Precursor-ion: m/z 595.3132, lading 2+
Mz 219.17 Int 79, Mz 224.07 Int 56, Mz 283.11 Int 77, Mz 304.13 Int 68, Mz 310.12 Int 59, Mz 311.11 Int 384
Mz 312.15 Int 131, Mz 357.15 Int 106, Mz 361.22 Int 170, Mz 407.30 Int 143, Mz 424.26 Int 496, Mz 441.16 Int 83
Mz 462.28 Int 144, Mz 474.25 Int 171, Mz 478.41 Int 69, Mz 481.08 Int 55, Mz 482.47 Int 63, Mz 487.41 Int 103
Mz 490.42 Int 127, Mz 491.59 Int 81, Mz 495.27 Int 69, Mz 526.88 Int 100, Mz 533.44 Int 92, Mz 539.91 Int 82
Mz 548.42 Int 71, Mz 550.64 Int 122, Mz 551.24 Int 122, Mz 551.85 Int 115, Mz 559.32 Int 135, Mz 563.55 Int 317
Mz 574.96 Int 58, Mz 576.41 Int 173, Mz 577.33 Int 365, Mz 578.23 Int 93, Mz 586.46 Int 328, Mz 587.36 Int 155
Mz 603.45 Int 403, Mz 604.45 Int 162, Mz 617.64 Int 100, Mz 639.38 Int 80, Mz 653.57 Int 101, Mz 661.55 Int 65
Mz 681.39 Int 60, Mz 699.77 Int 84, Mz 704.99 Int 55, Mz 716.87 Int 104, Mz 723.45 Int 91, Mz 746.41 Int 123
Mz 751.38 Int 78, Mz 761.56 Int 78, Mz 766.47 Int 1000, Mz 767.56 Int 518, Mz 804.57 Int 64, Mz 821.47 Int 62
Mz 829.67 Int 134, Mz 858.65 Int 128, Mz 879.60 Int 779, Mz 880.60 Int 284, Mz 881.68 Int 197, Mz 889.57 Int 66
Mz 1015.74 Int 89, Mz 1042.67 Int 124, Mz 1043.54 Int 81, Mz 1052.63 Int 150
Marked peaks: y3 +TLK at 361.22 | y4 +E at 490.42 | y5 +I at 603.45 | y6 +Y at 766.47 | y7 +L at 879.60 | y8 +Y at 1042.67 | b2 +M[+15.9949]Y at 311.11 | b3 +L at 424.26 | a2 at 283.11 | a4 at 559.32 | prec-H2O++ at 586.46 | y5 M+1 at 604.45 | y6 M+1 at 767.56 | y7 M+1 at 880.60
Rank 1: M[+15.9949]YLYIETLK (confidence 99%)
Modified residues: oxidation on M1
Formula: C56H88N10O16S
Theoretical neutral mass: 1188.6100 Da
Precursor mass error: +1.5 ppm
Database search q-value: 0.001
Order not shown by the fragments: T7-K9

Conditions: The proteins underwent trypsin digestion. How were the ions fragmented? By CID. Fragments were measured at unit resolution, so match them within 0.5 m/z.